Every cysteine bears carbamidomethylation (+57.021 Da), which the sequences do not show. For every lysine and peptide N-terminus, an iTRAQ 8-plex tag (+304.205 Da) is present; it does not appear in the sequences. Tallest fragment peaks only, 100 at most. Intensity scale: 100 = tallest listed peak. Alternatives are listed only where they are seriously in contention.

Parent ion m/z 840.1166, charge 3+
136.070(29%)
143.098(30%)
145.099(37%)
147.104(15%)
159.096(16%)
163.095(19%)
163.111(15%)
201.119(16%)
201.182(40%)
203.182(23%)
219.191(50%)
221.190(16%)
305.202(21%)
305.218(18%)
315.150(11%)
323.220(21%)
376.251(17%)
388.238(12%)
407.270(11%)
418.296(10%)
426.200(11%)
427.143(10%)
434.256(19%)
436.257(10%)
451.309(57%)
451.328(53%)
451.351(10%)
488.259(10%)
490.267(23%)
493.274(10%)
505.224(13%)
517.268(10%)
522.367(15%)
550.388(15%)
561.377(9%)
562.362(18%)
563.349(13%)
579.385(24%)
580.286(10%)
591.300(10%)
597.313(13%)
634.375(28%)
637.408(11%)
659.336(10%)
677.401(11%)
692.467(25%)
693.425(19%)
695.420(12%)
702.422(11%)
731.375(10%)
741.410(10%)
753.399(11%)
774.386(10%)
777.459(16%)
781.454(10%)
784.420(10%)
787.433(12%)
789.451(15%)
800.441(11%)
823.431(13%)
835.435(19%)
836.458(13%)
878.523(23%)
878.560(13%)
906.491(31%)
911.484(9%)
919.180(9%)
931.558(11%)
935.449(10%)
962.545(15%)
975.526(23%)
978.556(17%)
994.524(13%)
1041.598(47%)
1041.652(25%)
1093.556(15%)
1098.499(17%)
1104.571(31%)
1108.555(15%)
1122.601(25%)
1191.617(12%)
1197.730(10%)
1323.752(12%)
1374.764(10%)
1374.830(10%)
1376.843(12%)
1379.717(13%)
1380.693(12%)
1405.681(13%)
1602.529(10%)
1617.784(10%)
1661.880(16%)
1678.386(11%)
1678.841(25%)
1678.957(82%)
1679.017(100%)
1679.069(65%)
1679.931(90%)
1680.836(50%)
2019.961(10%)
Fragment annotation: y1 +K (451.33), y2 +Q (579.39), y3 +L (692.47), b3 +TID (634.38), b6 +SNA (906.49), y2-NH3 (562.36), b7-H2O (975.53), b8-H2O (1104.57), cleaved tag (305.22)
Top hit: TIDSNASEAEGVYNALQK
Assignment confidence: probable, 90%
Modified residues: only the fixed ones | Molecular formula: C94[13C]14H176N28[15N]2O38 | Calculated mass: 2517.3172 Da | Cleavages seen: 5 of 17 | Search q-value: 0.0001 | Source protein: Uncharacterized protein (Ahy_A04g017076, A0A445D9V9) | Protein positions: 377-394 | Order not shown by the fragments: T1-D3, S4-A6, S7-A15

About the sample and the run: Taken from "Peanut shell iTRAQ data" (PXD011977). Sample organism: Arachis hypogaea. Recorded for this sample: run type: fraction series; material: shell; extract: high-pH reversed-phase peptide fraction; itraq channels: mixed treatment conditions. Protease for the digest: trypsin. Which instrument? TripleTOF 5600.